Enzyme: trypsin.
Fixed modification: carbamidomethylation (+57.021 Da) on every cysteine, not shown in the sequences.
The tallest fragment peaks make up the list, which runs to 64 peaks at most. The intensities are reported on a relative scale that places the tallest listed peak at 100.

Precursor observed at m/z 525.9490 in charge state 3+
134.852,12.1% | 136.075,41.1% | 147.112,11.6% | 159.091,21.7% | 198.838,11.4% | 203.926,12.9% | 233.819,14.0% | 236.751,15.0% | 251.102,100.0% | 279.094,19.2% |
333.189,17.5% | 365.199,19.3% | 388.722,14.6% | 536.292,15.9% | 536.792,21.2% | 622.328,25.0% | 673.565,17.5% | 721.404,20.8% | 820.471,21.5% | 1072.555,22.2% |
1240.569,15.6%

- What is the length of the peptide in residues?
  The peptide has 12 residues.

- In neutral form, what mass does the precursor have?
  1574.825 Da, where the mass equals 3 times (m/z − 1.00728).

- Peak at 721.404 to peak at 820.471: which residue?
  It works out to 99.067, which fits valine (V) (residue mass 99.068).

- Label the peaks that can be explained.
  136.075 immonium Y | 147.112 y1+ | 159.091 immonium W | 251.102 a2+ | 279.094 b2+ | 333.189 y2+ | 536.292 y8++ | 536.792 y8++ isotope | 622.328 b10++ | 721.404 y5+ | 820.471 y6+

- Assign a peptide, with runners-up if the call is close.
  DYLINHVLQFWK
How sure: 99%
Other candidates: none